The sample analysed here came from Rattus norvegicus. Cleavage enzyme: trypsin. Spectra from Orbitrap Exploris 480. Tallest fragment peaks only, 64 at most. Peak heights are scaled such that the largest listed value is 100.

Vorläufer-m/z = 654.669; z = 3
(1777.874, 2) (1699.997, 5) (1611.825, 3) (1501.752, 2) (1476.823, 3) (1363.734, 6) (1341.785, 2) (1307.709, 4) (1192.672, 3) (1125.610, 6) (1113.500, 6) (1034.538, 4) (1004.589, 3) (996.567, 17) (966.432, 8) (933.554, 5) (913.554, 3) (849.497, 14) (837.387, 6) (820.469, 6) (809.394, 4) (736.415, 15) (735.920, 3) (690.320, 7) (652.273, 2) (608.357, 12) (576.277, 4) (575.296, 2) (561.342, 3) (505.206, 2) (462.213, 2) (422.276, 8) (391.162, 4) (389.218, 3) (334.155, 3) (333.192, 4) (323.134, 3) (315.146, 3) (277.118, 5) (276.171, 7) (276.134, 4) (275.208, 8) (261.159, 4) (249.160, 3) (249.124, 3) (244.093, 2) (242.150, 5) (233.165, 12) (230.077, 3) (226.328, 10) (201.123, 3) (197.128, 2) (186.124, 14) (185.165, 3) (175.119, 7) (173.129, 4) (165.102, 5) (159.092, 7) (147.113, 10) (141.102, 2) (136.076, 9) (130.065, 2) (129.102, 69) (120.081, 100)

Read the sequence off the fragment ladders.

The precursor ion at m/z 654.669 carries charge 3+, so its neutral mass is 1960.985 Da.

y ions in order from the C-terminus, measured from water plus a proton (19.018):
y1 147.113: +128.095 = K
y2 275.208: +128.095 = K
y3 422.276: +147.068 = F
y4 608.357: +186.081 = W
y5 736.415: +128.058 = Q
y6 849.497: +113.082 = L/I
y7 996.567: +147.070 = F
y8 1125.610: +129.043 = E
y? 1501.752: +376.142 = a gap that this step does not resolve
MH+ exceeds the last y ion by 460.24, corresponding to a gap that this step does not resolve

b series | from N-terminus | start H+ (1.007):
b2 186.124: +185.117 = tentatively G + K, order unknown
b3 333.192: +147.068 = F
b5 576.277: +243.085 = tentatively D + Q, or E + N, or G + W, order unknown
b6 690.320: +114.043 = N
b7 837.387: +147.067 = F
b8 966.432: +129.045 = E
b9 1113.500: +147.068 = F

Given the precursor mass, the b ion at 333.192 and the y ion at 1501.752 break bonds that are 128.06 apart: Q
Given the precursor mass, the b ion at 576.277 and the y ion at 1501.752 break bonds that are 115.03 apart: D

Sequence with mass gaps: [185.117]FQDNFEFLQWFKK. Leu and Ile weigh the same, so both are written L.

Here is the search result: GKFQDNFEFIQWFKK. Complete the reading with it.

Gap 185.117 -> GK (185.116)
Peptide mass: 1960.984 Da (calculated).

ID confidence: very strong, 99%
Peak assignments: {"147.113": "y1", "275.208": "y2", "422.276": "y3", "608.357": "y4", "736.415": "y5", "849.497": "y6", "996.567": "y7", "1125.610": "y8", "1501.752": "y11", "186.124": "b2", "333.192": "b3", "576.277": "b5", "690.320": "b6", "837.387": "b7", "966.432": "b8", "1113.500": "b9", "129.102": "y1-H2O", "809.394": "a7", "230.077": "int(DN)", "233.165": "int(FI-CO)", "242.150": "int(IQ)", "244.093": "int(QD)", "249.124": "int(FE-CO)", "261.159": "int(FI)", "276.134": "int(FQ)", "276.171": "int(KF)", "277.118": "int(FE)", "315.146": "int(QW)", "334.155": "int(WF)", "389.218": "int(FIQ)", "391.162": "int(FQD)", "462.213": "int(QWF)", "505.206": "int(FQDN)", "575.296": "int(FIQW)", "120.081": "imm F", "159.092": "imm W"}